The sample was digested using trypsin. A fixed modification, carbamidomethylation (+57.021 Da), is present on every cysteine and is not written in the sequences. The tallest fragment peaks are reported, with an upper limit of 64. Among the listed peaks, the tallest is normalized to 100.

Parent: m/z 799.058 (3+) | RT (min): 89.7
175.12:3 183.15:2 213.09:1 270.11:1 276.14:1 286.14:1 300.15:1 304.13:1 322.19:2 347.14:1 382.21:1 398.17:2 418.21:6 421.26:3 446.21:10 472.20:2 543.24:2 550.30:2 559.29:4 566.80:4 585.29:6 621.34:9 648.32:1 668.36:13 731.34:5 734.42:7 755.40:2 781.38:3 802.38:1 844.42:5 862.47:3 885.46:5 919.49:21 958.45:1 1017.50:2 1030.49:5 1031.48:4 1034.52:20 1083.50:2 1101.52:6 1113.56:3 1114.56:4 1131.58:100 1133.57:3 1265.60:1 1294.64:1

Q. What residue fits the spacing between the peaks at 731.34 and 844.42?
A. Observed difference: 113.08. Matching residue: leucine or isoleucine (L/I). Residue mass: 113.08.

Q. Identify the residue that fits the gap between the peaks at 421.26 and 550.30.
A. The residue mass of glutamate (E) is 129.04, which matches the gap of 129.04.

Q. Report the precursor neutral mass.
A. That works out to 2394.152 Da: (m/z − 1.00728) × 3.

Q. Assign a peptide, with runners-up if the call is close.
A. AAM(+15.99)GVIGDLADAYPN(+0.98)GQLAEVFR (high)

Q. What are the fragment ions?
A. y1 175.12, y2 322.19, y3 421.26, y4 550.30, y5 621.34, y6 734.42, y7 862.47, y8 919.49, y9 1034.52, y10 1131.58, y11 1294.64, b4 347.14, b5 446.21, b6 559.29, b8 731.34, b9 844.42, b11 1030.49, b12 1101.52, y9-NH3 1017.50, y10-H2O 1113.56, y10-NH3 1114.56, b5-CH4SO 382.21, b12-H2O 1083.50, a5 418.21, internal PN(+0.98) 213.09, internal PN(+0.98)G 270.11, internal IGD 286.14, internal DLA 300.15, internal M(+15.99)GV 304.13, internal PN(+0.98)GQ 398.17